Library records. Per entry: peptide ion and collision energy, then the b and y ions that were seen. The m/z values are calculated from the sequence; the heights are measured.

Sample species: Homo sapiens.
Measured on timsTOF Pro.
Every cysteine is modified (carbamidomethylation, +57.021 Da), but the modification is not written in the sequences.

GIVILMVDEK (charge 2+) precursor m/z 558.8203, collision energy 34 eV
847.459[1.000] "y(7)+"
276.155[0.701] "y(2)+"
490.251[0.701] "y(4)+"
391.182[0.567] "y(3)+"
270.181[0.504] "b(3)+"
946.528[0.402] "y(8)+"
621.291[0.378] "y(5)+"
734.375[0.268] "y(6)+"

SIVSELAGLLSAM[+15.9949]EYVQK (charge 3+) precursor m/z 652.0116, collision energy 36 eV
700.388[1.000] "b(7)+"
516.266[0.838] "b(5)+"
877.456[0.657] "y(16)++"
757.409[0.638] "b(8)+"
813.381[0.619] "y(6)+"
537.303[0.571] "y(4)+"
971.450[0.543] "y(8)+"
884.418[0.476] "y(7)+"
666.346[0.343] "y(5)+"

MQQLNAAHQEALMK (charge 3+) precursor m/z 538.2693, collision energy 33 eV
428.721[1.000] "y(7)++"
391.237[0.594] "y(3)+"
1225.636[0.594] "y(11)+"
613.322[0.505] "y(11)++"
856.435[0.340] "y(7)+"
927.472[0.292] "y(8)+"
1112.552[0.241] "y(10)+"
998.509[0.175] "y(9)+"
591.317[0.047] "y(5)+"

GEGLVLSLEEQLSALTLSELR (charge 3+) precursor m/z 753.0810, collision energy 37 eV
569.329[1.000] "b(6)+"
504.278[0.912] "y(4)+"
718.409[0.879] "y(6)+"
456.245[0.758] "b(5)+"
1102.647[0.758] "y(10)+"
989.563[0.648] "y(9)+"
902.531[0.615] "y(8)+"
617.362[0.561] "y(5)+"
898.488[0.505] "b(9)+"
1155.589[0.363] "b(11)+"
831.493[0.099] "y(7)+"

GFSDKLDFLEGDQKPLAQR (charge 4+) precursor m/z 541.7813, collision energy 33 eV
506.780[1.000] "y(9)++"
584.352[0.929] "y(5)+"
303.178[0.911] "y(2)+"
995.499[0.893] "b(18)++"
487.299[0.884] "y(4)+"
407.156[0.866] "b(4)+"
840.505[0.759] "y(7)+"
910.430[0.643] "b(8)+"
374.215[0.616] "y(3)+"
1012.553[0.607] "y(9)+"
535.251[0.571] "b(5)+"
815.433[0.509] "y(14)++"
1141.596[0.464] "y(10)+"
1023.515[0.438] "b(9)+"
712.446[0.303] "y(6)+"

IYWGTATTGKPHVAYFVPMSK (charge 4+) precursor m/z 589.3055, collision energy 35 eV
638.331[1.000] "y(11)++"
1041.544[0.908] "y(9)+"
463.234[0.798] "b(3)+"
462.238[0.756] "y(4)+"
708.375[0.664] "y(6)+"
946.988[0.655] "b(17)++"
365.185[0.647] "y(3)+"
951.457[0.630] "b(9)+"
1275.655[0.546] "y(11)+"
234.145[0.521] "y(2)+"
946.490[0.521] "y(18)++"
521.276[0.462] "y(9)++"
657.336[0.454] "b(12)++"
942.475[0.386] "y(8)+"
871.438[0.319] "y(7)+"

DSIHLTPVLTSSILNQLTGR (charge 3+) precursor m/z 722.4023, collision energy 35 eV
539.301[1.000] "b(10)++"
688.374[0.788] "y(6)+"
667.341[0.553] "b(6)+"
595.330[0.512] "y(11)++"
574.331[0.500] "y(5)+"
914.542[0.482] "y(8)+"
801.458[0.424] "y(7)+"
227.108[0.418] "b(4)++"
453.209[0.376] "b(4)+"
446.272[0.347] "y(4)+"
333.188[0.329] "y(3)+"
863.462[0.323] "b(8)+"
925.528[0.247] "y(17)++"
976.546[0.206] "b(9)+"
1001.574[0.135] "y(9)+"

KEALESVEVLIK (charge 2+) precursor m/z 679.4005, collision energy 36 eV
260.197[1.000] "y(2)+"
373.281[0.853] "y(3)+"
1100.656[0.853] "y(10)+"
886.452[0.755] "b(8)+"
757.409[0.716] "b(7)+"
985.520[0.716] "b(9)+"
916.535[0.598] "y(8)+"
1098.604[0.471] "b(10)+"
1229.699[0.461] "y(11)+"
571.309[0.304] "b(5)+"

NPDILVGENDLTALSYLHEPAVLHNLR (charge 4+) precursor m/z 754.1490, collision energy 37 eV
652.366[1.000] "b(6)+"
919.547[0.826] "y(8)+"
460.277[0.790] "y(8)++"
649.870[0.631] "y(11)++"
1181.600[0.631] "b(22)++"
974.044[0.595] "y(17)++"
593.328[0.553] "y(10)++"
553.298[0.526] "b(5)+"
327.130[0.500] "b(3)+"
774.918[0.458] "y(13)++"
917.502[0.453] "y(16)++"
440.214[0.432] "b(4)+"
539.305[0.421] "y(4)+"
709.388[0.416] "b(7)+"
866.978[0.379] "y(15)++"
1088.579[0.358] "y(19)++"
1181.611[0.353] "y(21)++"
652.389[0.321] "y(5)+"
952.473[0.311] "b(9)+"
731.402[0.295] "y(12)++"
751.457[0.290] "y(6)+"
831.460[0.237] "y(14)++"
1231.145[0.221] "y(22)++"
524.799[0.216] "y(9)++"
838.430[0.147] "b(8)+"
1067.500[0.126] "b(10)+"
1185.649[0.116] "y(10)+"

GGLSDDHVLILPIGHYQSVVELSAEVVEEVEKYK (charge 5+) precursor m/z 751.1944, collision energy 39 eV
795.425[1.000] "y(6)+"
666.382[0.912] "y(5)+"
1033.039[0.832] "y(18)++"
560.803[0.816] "b(11)++"
1322.684[0.760] "y(11)+"
826.425[0.736] "y(14)++"
875.959[0.712] "y(15)++"
626.327[0.704] "y(10)++"
1120.600[0.688] "b(11)+"
844.444[0.680] "b(16)++"
951.989[0.600] "b(18)++"
567.314[0.576] "y(4)+"
1007.516[0.568] "b(10)+"
1023.536[0.568] "y(8)+"
682.279[0.560] "b(7)+"
925.493[0.544] "y(16)++"
761.904[0.512] "y(13)++"
512.271[0.496] "y(8)++"
1115.579[0.448] "b(21)++"
894.432[0.440] "b(9)+"
924.467[0.432] "y(7)+"
1251.647[0.320] "y(10)+"
781.348[0.312] "b(8)+"
1122.604[0.080] "y(9)+"

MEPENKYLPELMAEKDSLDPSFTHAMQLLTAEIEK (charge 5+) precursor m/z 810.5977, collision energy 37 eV
276.155[1.000] "y(2)+"
551.766[0.729] "b(9)++"
803.451[0.636] "y(7)+"
908.469[0.625] "y(16)++"
601.229[0.607] "b(5)+"
518.282[0.549] "y(4)+"
261.090[0.491] "b(2)+"
589.319[0.457] "y(5)+"
916.535[0.416] "y(8)+"
690.367[0.358] "y(6)+"
1003.466[0.353] "b(17)++"
1044.594[0.272] "y(9)+"
1005.471[0.243] "b(8)+"
1175.634[0.197] "y(10)+"
1117.521[0.052] "b(19)++"

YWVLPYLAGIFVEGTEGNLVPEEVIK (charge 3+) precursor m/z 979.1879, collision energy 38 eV
562.302[1.000] "b(4)+"
449.218[0.936] "b(3)+"
350.150[0.914] "b(2)+"
813.472[0.893] "y(7)+"
714.403[0.882] "y(6)+"
359.265[0.828] "y(3)+"
1097.620[0.656] "y(10)+"
926.556[0.645] "y(8)+"
549.314[0.624] "y(10)++"
1187.631[0.602] "y(22)++"
1006.540[0.441] "b(8)+"